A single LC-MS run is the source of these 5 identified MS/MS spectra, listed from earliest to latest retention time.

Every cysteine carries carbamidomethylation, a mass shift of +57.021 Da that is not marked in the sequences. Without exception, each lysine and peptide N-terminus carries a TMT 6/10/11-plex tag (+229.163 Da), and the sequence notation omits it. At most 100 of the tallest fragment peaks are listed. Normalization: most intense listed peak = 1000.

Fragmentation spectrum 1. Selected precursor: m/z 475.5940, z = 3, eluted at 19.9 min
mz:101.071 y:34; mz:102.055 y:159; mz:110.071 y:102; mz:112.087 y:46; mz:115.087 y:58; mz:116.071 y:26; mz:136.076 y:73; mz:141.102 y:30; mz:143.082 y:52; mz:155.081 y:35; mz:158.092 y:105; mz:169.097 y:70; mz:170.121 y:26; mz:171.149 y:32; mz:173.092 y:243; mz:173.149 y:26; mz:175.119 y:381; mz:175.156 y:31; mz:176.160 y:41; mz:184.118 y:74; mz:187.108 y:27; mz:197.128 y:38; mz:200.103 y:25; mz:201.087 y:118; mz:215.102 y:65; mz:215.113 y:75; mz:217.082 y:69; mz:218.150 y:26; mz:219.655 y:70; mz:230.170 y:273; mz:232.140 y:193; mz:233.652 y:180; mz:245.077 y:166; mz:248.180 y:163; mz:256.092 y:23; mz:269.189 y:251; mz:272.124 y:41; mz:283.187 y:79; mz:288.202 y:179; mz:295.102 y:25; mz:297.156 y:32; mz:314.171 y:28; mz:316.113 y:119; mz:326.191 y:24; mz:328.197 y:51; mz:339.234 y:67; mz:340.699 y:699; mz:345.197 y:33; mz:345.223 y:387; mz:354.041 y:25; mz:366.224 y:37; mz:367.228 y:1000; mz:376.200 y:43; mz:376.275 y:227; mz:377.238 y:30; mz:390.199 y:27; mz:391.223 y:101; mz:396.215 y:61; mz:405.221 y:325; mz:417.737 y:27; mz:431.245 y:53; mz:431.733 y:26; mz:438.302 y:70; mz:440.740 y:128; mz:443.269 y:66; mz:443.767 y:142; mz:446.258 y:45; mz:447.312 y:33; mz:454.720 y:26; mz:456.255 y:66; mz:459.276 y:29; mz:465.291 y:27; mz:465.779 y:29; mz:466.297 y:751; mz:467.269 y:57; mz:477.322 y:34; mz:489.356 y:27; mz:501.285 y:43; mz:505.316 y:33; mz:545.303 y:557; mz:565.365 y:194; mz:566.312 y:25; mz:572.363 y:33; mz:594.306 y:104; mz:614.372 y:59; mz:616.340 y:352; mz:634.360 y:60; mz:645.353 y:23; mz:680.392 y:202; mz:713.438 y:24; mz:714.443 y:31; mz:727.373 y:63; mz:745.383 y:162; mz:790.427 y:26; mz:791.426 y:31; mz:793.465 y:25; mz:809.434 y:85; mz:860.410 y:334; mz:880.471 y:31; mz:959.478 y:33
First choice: HVVDEAAELGR [near certain]
Error: -1.4 ppm | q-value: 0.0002
Labelled peaks: immonium E = 102.055 | immonium H = 110.071 | immonium R-NH3 = 112.087 | internal AA-CO = 115.087 | internal AA = 143.082 | y1-NH3 = 158.092 | internal EA-CO = 173.092 | y1 = 175.119 | b1 2+ = 184.118 | internal VD-CO = 187.108 | internal EA = 201.087 | internal VD = 215.102 | y2-NH3 = 215.113 | internal DE-CO = 217.082 | whole tag = 230.170 | y2 = 232.140 | b2 2+ = 233.652 | internal DE = 245.077 | internal EAA = 272.124 | b3 2+ = 283.187 | internal VVD = 314.171 | internal DEA = 316.113 | y3-NH3 = 328.197 | a1 = 339.234 | b4 2+ = 340.699 | y3 = 345.223 | b1 = 367.228 | b5-H2O 2+ = 396.215 | b5 2+ = 405.221 | b6-H2O 2+ = 431.733 | a2 = 438.302 | b6 2+ = 440.740 | y4-H2O = 456.255 | b2 = 466.297 | y5 = 545.303 | b3 = 565.365 | y6 = 616.340 | b4 = 680.392 | y7-H2O = 727.373 | y7 = 745.383 | b5-H2O = 791.426 | b5 = 809.434 | y8 = 860.410 | b6 = 880.471 | y9 = 959.478

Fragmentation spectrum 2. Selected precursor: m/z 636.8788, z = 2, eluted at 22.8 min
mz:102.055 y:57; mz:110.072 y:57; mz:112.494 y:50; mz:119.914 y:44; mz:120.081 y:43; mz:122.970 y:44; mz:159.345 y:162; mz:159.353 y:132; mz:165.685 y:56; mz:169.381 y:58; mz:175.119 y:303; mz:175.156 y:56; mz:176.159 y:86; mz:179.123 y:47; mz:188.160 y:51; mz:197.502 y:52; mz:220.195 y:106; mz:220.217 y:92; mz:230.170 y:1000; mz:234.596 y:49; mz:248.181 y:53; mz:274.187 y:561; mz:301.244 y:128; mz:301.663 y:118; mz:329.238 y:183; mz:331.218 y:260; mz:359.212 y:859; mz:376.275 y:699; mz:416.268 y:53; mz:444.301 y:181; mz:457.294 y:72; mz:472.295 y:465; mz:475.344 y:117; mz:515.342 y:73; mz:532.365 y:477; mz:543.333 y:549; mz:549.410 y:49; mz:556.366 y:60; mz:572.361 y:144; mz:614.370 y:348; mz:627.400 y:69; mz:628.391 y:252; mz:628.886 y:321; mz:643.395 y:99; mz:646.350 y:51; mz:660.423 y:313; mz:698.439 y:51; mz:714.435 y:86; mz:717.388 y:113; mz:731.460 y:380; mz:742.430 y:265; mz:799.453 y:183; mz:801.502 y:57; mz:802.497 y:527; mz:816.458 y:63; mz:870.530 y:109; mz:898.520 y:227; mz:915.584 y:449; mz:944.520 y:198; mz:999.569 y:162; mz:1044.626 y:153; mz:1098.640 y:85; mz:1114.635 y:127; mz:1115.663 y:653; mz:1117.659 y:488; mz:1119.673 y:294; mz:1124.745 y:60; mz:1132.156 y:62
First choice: VQVAATAEVR [near certain]
Error: +2.4 ppm | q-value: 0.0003
Labelled peaks: immonium E = 102.055 | y1 = 175.119 | whole tag = 230.170 | y2 = 274.187 | a1 = 301.244 | b1 = 329.238 | b2 = 457.294 | b3 = 556.366 | b4 = 627.400 | y6 = 646.350 | b5 = 698.439 | y7 = 717.388 | y8 = 816.458 | b7 = 870.530 | y9 = 944.520 | b8 = 999.569 | b9 = 1098.640
Another precursor seems to contribute: EIAAQGVK [z=2] - y1 = 376.275 | b2 = 472.295 | y2 = 475.344 | y3 = 532.365 | b3 = 543.333 | b4 = 614.370 | y4 = 660.423 | y5 = 731.460 | b5 = 742.430 | b6 = 799.453 | y6 = 802.497 | b7 = 898.520 | y7 = 915.584

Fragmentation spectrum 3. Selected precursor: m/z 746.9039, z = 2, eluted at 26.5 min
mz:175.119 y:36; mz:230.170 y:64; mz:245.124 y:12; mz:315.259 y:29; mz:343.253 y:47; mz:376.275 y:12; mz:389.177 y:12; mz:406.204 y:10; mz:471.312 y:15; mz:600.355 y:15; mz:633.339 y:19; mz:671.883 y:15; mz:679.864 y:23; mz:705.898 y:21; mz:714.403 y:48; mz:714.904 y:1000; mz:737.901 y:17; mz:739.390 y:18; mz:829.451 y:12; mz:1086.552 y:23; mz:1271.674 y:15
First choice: IQEM(ox)LGAVGSSR [very likely]
Error: +1.0 ppm | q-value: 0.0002
Labelled peaks: y1 = 175.119 | whole tag = 230.170 | y2-NH3 = 245.124 | a1 = 315.259 | b1 = 343.253 | y4-NH3 = 389.177 | y4 = 406.204 | b2 = 471.312 | b3 = 600.355 | parent-CH4SO 2+ = 714.904 | parent-H2O 2+ = 737.901 | y9-CH4SO = 829.451 | y11-CH4SO = 1086.552

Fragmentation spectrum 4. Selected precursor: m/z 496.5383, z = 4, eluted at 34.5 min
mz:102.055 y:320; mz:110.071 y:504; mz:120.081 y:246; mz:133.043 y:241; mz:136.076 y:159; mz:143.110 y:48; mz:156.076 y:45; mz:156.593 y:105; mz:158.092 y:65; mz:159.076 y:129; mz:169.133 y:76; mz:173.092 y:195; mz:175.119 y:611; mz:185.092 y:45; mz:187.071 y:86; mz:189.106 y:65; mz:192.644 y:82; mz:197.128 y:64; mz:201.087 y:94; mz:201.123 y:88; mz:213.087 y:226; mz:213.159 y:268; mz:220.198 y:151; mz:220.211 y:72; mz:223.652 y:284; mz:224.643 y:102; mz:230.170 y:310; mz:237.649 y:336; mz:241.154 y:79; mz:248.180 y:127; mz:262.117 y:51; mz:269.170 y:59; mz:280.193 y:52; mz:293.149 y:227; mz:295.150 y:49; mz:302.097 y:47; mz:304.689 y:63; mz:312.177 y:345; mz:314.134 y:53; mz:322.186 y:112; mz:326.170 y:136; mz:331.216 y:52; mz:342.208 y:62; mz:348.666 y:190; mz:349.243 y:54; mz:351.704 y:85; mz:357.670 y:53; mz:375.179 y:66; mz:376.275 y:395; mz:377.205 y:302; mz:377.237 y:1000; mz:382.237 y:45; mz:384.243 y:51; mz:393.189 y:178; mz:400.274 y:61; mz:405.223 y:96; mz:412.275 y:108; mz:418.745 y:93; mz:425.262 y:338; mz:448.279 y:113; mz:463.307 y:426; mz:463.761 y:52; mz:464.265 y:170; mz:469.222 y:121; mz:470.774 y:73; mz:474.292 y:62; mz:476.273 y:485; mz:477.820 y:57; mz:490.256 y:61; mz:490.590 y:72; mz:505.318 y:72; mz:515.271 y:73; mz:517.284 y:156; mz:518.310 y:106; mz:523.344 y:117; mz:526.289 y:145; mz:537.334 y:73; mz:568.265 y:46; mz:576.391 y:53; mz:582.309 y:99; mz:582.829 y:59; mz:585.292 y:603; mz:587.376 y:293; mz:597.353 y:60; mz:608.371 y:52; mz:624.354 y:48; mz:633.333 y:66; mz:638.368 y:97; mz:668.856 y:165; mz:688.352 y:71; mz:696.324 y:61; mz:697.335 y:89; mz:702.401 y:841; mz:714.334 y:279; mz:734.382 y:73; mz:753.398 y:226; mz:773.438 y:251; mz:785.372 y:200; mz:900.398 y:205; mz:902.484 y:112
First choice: AVAHVESQIGDALSK [very likely]
Error: +1.9 ppm | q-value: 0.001
Labelled peaks: immonium E = 102.055 | immonium H = 110.071 | whole tag = 230.170 | b4 2+ = 304.689 | y1 = 376.275 | b2 = 400.274 | b6 2+ = 418.745 | y2 = 463.307 | b8-H2O 2+ = 517.284 | b8 2+ = 526.289 | y3 = 576.391 | b9 2+ = 582.829 | b4 = 608.371 | b11 2+ = 668.856
Another precursor seems to contribute: FPLDAECLHR [z=3] - y1 = 175.119 | y2 = 312.177 | y3 = 425.262 | b2 = 474.292 | y4 = 585.292 | b3 = 587.376 | b4 = 702.401 | y5 = 714.334 | b5 = 773.438 | y6 = 785.372 | y7 = 900.398 | b6 = 902.484

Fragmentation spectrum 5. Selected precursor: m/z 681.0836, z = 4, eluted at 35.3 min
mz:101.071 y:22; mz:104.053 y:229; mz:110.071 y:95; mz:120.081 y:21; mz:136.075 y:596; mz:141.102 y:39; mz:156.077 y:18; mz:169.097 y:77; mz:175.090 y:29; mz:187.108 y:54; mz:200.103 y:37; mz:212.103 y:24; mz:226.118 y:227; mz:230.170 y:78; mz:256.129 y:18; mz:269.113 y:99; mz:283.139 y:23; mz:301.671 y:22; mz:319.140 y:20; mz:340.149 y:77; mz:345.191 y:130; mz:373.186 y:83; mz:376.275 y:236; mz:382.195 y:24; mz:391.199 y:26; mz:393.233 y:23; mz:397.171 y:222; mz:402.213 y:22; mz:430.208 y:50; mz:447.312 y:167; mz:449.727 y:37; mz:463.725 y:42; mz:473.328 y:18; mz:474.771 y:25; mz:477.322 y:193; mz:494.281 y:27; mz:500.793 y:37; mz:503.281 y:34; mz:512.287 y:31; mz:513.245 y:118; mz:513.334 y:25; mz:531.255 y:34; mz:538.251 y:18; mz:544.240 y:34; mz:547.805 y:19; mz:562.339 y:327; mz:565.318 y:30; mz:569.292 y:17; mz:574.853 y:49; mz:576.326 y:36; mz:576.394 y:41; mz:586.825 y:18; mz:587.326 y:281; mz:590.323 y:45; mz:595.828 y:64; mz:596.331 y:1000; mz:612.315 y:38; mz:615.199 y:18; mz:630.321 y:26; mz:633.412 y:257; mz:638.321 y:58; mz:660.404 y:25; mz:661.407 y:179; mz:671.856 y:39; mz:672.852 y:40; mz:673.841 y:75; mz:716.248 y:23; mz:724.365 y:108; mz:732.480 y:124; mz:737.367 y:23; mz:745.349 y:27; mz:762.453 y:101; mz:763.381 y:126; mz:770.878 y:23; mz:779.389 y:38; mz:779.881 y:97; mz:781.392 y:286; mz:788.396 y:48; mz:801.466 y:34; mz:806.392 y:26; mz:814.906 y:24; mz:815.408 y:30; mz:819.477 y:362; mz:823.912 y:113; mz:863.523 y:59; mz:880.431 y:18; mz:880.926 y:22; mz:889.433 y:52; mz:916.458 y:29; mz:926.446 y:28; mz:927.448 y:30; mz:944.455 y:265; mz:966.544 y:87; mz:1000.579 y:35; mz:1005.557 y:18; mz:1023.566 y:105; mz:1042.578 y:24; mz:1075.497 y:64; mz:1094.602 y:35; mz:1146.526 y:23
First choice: YTADTYMAQTACDHMVGVTK [near certain]
Error: +1.4 ppm | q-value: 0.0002
Labelled peaks: immonium Q = 101.071 | immonium M = 104.053 | immonium H = 110.071 | immonium Y = 136.075 | whole tag = 230.170 | y1 = 376.275 | b1 = 393.233 | y2 = 477.322 | b2 = 494.281 | y7 2+ = 500.793 | b3 = 565.318 | y3 = 576.394 | y4 = 633.412 | y9 2+ = 638.321 | y10 2+ = 673.841 | y11 2+ = 724.365 | y5 = 732.480 | b5-H2O = 763.381 | y12-H2O 2+ = 779.389 | y12-NH3 2+ = 779.881 | b5 = 781.392 | y12 2+ = 788.396 | y13-H2O 2+ = 814.906 | y13-H2O 2+ 13C = 815.408 | y13 2+ = 823.912 | y6 = 863.523 | y14-H2O 2+ = 880.431 | y14-NH3 2+ = 880.926 | y14 2+ = 889.433 | a6 = 916.458 | b6-H2O = 926.446 | b6-H2O 13C = 927.448 | b6 = 944.455 | y7 = 1000.579 | b7 = 1075.497 | b8 = 1146.526

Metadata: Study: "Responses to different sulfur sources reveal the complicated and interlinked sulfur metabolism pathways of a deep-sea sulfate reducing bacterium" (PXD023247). Species sampled: Oceanidesulfovibrio marinus. Cells lysed by sonication in 8 M urea; reduced, alkylated, trypsin digested; TMT labelled, pooled; high-pH reverse-phase fractionation; nanoLC-MS/MS on Q Exactive Plus, NSI positive mode, data-dependent acquisition. Sample conditions: run type: fraction series; strain: CS1; material: cells. The peptides come from proteins digested with trypsin. The instrument was Q Exactive Plus, and the fragmentation method was HCD.